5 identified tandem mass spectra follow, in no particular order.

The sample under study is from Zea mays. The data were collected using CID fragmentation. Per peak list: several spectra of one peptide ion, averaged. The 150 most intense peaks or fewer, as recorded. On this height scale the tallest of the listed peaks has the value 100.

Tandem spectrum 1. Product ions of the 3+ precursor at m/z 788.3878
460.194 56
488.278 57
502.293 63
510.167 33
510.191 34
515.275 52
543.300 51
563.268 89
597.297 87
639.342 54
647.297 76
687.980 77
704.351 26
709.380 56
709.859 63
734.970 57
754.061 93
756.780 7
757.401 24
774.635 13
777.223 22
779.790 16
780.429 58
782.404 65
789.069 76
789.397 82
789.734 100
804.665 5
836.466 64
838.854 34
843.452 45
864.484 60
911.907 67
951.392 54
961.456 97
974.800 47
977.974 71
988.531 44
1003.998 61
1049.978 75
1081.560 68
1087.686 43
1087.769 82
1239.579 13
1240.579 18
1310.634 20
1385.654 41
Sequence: ENPAALLALC[Carbamidomethyl]WYWASEGIGNK (90%)
Modified residues: carbamidomethylation on C10
Calculated monoisotopic mass: 2362.1416 Da
Intensity explained: 24%
Annotation:
488.28 → y5
704.35 → y7
961.46 → y9
1310.63 → y11
709.38 → b7
780.43 → b8
1239.58 → b11
757.40 → y8-H2O
647.30 → y11-NH3²⁺
1385.65 → b12-NH3
782.40 → precursor-H2O³⁺
460.19 → internal-LC[Carbamidomethyl]W
1240.58 → b11 M+1

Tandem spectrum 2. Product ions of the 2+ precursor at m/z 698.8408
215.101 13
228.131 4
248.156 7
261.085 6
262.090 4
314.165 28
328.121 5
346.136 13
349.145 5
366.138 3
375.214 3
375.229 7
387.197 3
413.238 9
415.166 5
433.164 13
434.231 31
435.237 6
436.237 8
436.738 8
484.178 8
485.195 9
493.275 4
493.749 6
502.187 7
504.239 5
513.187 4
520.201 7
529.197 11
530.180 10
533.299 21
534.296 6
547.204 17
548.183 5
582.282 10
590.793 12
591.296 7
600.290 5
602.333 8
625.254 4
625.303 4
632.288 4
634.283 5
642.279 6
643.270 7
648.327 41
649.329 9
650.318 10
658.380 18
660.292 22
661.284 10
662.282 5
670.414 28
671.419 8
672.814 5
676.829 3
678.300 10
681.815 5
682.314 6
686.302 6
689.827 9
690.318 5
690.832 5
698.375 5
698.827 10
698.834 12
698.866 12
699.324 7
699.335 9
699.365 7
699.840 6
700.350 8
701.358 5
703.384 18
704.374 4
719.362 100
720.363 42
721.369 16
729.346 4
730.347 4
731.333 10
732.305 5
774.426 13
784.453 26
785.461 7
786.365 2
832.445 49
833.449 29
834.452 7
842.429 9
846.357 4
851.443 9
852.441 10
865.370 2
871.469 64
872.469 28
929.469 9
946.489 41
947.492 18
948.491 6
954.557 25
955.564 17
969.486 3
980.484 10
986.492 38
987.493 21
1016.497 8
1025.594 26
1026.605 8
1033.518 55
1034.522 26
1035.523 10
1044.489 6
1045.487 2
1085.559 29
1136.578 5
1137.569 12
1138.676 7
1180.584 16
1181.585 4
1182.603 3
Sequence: ESFSNLADVWTK (99%)
Modified residues: none
Calculated monoisotopic mass: 1395.6670 Da
Intensity explained: 50%
Annotation:
248.16 → y2
434.23 → y3
533.30 → y4
648.33 → y5
719.36 → y6
832.45 → y7
946.49 → y8
1033.52 → y9
1180.58 → y10
590.79 → y10²⁺
678.30 → b6
1016.50 → y9-NH3
582.28 → y10-NH3²⁺
625.30 → y11-H2O²⁺
346.14 → b3-H2O
433.16 → b4-H2O
547.20 → b5-H2O
660.29 → b6-H2O
731.33 → b7-H2O
732.31 → b7-NH3
846.36 → b8-H2O
689.83 → precursor-H2O²⁺
690.32 → precursor-NH3²⁺
698.83 → precursor²⁺
215.10 → internal-DV
228.13 → internal-NL
349.15 → internal-FSN
387.20 → internal-VWT
435.24 → y3 M+1
534.30 → y4 M+1
591.30 → y10²⁺ M+1
649.33 → y5 M+1
661.28 → b6-H2O M+1
662.28 → b6-H2O M+2
699.34 → precursor²⁺ M+1
699.84 → precursor²⁺ M+2
700.35 → precursor²⁺ M+3
720.36 → y6 M+1
721.37 → y6 M+2
833.45 → y7 M+1
834.45 → y7 M+2
947.49 → y8 M+1
948.49 → y8 M+2
1034.52 → y9 M+1
1035.52 → y9 M+2
1181.59 → y10 M+1
1182.60 → y10 M+2

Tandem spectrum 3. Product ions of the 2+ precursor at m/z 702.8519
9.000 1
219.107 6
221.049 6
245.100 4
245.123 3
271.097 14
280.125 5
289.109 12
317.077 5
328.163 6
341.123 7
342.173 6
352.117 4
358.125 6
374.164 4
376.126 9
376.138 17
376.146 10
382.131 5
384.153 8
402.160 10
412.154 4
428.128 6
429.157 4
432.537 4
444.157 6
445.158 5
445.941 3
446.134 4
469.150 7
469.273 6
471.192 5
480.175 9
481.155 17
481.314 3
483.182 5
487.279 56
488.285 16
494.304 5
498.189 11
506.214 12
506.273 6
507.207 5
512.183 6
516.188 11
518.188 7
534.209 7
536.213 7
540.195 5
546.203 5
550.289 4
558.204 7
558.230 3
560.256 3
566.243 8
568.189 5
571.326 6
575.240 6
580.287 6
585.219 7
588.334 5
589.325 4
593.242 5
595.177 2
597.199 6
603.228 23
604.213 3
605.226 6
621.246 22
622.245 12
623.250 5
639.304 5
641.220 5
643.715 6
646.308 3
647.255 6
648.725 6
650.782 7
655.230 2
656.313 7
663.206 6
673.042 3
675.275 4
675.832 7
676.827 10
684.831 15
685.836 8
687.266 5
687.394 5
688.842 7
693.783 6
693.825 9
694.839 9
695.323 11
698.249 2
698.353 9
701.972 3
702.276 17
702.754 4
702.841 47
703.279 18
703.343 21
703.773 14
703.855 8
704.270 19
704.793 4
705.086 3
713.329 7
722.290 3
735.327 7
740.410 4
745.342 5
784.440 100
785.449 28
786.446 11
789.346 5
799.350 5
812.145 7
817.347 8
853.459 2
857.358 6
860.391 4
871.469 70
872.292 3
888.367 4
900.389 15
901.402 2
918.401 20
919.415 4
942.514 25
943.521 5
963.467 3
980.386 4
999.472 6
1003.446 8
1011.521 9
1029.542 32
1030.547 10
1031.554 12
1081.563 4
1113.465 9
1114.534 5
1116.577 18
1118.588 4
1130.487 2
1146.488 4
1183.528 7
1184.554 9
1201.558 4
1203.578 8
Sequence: GGSSSSASPVTPVSGK (99%)
Modified residues: none
Calculated monoisotopic mass: 1403.6892 Da
Intensity explained: 53%
Annotation:
487.28 → y5
588.33 → y6
687.39 → y7
784.44 → y8
871.47 → y9
942.51 → y10
1029.54 → y11
1116.58 → y12
1203.58 → y13
289.11 → b4
376.15 → b5
534.21 → b7
621.25 → b8
817.35 → b10
918.40 → b11
1114.53 → b13
1201.56 → b14
469.27 → y5-H2O
853.46 → y9-H2O
1011.52 → y11-H2O
506.27 → y11-H2O²⁺
550.29 → y12-NH3²⁺
271.10 → b4-H2O
358.13 → b5-H2O
516.19 → b7-H2O
603.23 → b8-H2O
799.35 → b10-H2O
900.39 → b11-H2O
1183.53 → b14-H2O
506.21 → a7
593.24 → a8
693.83 → precursor-H2O²⁺
702.84 → precursor²⁺
488.29 → y5 M+1
622.25 → b8 M+1
623.25 → b8 M+2
703.34 → precursor²⁺ M+1
703.86 → precursor²⁺ M+2
785.45 → y8 M+1
786.45 → y8 M+2
901.40 → b11-H2O M+1
919.42 → b11 M+1
943.52 → y10 M+1
1030.55 → y11 M+1
1031.55 → y11 M+2

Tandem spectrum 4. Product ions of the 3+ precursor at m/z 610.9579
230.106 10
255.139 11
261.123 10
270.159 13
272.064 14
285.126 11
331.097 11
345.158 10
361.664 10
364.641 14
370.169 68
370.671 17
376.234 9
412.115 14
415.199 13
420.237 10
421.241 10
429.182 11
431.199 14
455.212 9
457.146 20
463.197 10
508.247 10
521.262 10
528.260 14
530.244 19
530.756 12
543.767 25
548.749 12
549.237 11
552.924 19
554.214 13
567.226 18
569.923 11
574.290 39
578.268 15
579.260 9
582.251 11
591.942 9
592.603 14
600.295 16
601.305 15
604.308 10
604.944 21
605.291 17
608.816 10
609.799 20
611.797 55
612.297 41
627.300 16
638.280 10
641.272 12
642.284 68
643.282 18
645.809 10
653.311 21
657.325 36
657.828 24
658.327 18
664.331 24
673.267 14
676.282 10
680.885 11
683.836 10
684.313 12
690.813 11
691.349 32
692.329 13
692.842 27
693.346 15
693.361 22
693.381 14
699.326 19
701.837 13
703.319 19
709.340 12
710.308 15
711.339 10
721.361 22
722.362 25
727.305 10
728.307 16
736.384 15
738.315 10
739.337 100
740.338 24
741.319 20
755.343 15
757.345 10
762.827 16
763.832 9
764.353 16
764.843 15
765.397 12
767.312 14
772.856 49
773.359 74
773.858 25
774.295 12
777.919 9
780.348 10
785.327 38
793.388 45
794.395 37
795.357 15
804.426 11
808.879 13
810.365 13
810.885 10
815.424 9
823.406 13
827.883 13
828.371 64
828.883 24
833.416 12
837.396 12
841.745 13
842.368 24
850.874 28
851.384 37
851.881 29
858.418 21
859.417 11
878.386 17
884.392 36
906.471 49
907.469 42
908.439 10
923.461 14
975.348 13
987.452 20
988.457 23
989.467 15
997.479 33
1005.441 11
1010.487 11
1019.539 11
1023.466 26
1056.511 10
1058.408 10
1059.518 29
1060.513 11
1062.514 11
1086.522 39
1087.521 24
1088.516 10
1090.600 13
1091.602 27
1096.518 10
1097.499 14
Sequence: GTQC[Carbamidomethyl]ANIVEHFGFTHL (99%)
Modified residues: carbamidomethylation on C4
Calculated monoisotopic mass: 1829.8519 Da
Intensity explained: 24%
Annotation:
574.29 → y5
721.36 → y6
858.42 → y7
987.45 → y8
1086.52 → y9
543.77 → y9²⁺
657.33 → y11²⁺
692.84 → y12²⁺
772.86 → y13²⁺
591.94 → y15³⁺
683.84 → y12-H2O²⁺
764.35 → y13-NH3²⁺
827.88 → y14-H2O²⁺
828.37 → y14-NH3²⁺
727.31 → b7-H2O
604.94 → precursor-H2O³⁺
657.83 → y11²⁺ M+1
658.33 → y11²⁺ M+2
693.35 → y12²⁺ M+1
764.84 → y13-NH3²⁺ M+1
773.36 → y13²⁺ M+1
773.86 → y13²⁺ M+2
828.88 → y14-NH3²⁺ M+1
859.42 → y7 M+1
988.46 → y8 M+1
989.47 → y8 M+2
1087.52 → y9 M+1
1088.52 → y9 M+2

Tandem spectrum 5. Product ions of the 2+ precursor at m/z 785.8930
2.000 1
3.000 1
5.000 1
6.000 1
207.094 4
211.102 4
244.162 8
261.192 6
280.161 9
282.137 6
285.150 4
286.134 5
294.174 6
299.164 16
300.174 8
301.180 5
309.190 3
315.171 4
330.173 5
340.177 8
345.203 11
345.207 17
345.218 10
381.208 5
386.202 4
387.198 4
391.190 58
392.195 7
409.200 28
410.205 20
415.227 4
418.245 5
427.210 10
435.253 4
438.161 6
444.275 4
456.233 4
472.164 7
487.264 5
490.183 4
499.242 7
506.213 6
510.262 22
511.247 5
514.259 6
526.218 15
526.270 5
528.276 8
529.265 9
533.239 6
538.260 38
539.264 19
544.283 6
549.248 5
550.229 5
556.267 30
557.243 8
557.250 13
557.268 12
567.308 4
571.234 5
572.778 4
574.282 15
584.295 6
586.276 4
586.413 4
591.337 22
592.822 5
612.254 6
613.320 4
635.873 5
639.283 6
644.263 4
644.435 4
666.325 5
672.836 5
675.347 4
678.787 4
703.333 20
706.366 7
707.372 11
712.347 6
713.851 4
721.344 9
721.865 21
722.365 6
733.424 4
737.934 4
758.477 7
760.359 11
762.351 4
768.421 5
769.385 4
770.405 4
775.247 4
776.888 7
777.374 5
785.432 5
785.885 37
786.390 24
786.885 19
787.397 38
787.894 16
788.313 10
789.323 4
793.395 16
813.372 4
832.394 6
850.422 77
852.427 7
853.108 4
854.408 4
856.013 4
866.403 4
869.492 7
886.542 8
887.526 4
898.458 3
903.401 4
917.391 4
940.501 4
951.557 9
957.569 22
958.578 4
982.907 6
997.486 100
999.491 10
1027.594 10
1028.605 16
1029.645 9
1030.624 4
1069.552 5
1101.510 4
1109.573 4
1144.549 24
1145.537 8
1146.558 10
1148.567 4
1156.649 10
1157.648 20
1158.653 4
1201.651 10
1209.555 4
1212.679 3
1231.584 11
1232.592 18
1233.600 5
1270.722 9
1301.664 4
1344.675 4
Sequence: EPLSFFGSDFVTPK (99%)
Modified residues: none
Calculated monoisotopic mass: 1569.7715 Da
Intensity explained: 38%
Annotation:
244.16 → y2
345.22 → y3
444.28 → y4
591.34 → y5
706.37 → y6
793.40 → y7
850.42 → y8
997.49 → y9
499.24 → y9²⁺
1144.55 → y10
572.78 → y10²⁺
1231.58 → y11
1344.68 → y12
672.84 → y12²⁺
340.18 → b3
427.21 → b4
574.28 → b5
721.34 → b6
832.39 → y8-H2O
712.35 → y13-H2O²⁺
409.20 → b4-H2O
556.27 → b5-H2O
703.33 → b6-H2O
760.36 → b7-H2O
776.89 → precursor-H2O²⁺
777.37 → precursor-NH3²⁺
785.89 → precursor²⁺
557.27 → b5-H2O M+1
786.39 → precursor²⁺ M+1
786.89 → precursor²⁺ M+2
1145.54 → y10 M+1
1146.56 → y10 M+2